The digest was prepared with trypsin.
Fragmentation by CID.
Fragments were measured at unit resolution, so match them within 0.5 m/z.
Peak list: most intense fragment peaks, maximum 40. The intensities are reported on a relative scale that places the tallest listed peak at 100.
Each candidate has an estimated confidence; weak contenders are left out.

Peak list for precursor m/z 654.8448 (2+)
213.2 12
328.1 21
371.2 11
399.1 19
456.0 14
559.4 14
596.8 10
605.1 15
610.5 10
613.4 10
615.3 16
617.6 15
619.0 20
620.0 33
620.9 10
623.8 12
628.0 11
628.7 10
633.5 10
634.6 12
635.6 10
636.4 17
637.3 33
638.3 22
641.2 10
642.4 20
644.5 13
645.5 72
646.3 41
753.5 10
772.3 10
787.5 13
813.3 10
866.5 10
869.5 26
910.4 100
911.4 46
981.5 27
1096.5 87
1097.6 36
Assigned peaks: 910.4 (y7+); 1096.5 (y9+); 645.5 (prec-H2O++); 911.4 (y7+ 13C); 1097.6 (y9+ 13C); 981.5 (y8+); 328.1 (b3+); 399.1 (b4+); 456.0 (y7++); 213.2 (b2+); 371.2 (a4+); 813.3 (y6+)
ID: LVDAPYELNFK
Confidence: 90%
Modified residues: none | Formula: C62H93N13O18 | Backbone bonds with an ion: 4 of 10 | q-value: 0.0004 | Precursor neutral mass: 1307.675 Da